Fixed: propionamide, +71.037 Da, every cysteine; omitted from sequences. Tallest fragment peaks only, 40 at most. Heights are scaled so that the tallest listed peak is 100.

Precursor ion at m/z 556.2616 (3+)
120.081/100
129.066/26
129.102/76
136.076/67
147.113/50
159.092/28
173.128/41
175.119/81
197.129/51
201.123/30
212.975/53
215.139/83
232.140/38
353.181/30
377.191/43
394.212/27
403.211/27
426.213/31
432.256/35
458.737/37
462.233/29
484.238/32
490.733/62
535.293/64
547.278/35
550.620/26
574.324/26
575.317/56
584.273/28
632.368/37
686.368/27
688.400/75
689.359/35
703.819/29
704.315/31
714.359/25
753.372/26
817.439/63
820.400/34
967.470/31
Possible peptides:
  EIQEAEFMDEAAKR [0.90]
Elemental formula: C70H111N19O26S
Monoisotopic mass: 1665.7668 Da
Intensity explained: 30%
Bond coverage: 5 of 13
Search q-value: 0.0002
Organism: Bos taurus
Order not fixed by the main ion series: E1-E4, A5-E6, D9-K13
Peaks accounted for:
120.081/100 immonium F
129.066/26 unassigned
129.102/76 unassigned
136.076/67 unassigned
147.113/50 unassigned
159.092/28 unassigned
173.128/41 unassigned
175.119/81 y1+
197.129/51 unassigned
201.123/30 unassigned
212.975/53 unassigned
215.139/83 a2+
232.140/38 unassigned
353.181/30 b3-H2O+
377.191/43 unassigned
394.212/27 unassigned
403.211/27 unassigned
426.213/31 unassigned
432.256/35 unassigned
458.737/37 unassigned
462.233/29 unassigned
484.238/32 y8++
490.733/62 unassigned
535.293/64 unassigned
547.278/35 unassigned
550.620/26 unassigned
574.324/26 unassigned
575.317/56 unassigned
584.273/28 y10++
632.368/37 unassigned
686.368/27 unassigned
688.400/75 unassigned
689.359/35 y6+
703.819/29 y12-H2O++
704.315/31 y12-NH3++
714.359/25 unassigned
753.372/26 unassigned
817.439/63 unassigned
820.400/34 y7+
967.470/31 y8+

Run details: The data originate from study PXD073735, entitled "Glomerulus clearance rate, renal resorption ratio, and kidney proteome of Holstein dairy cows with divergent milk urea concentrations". Derived from Bos taurus. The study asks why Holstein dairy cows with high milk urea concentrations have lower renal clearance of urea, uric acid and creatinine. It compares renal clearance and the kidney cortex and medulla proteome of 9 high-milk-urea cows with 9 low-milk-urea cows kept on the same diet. Protease: trypsin. Data acquired on Q Exactive HF.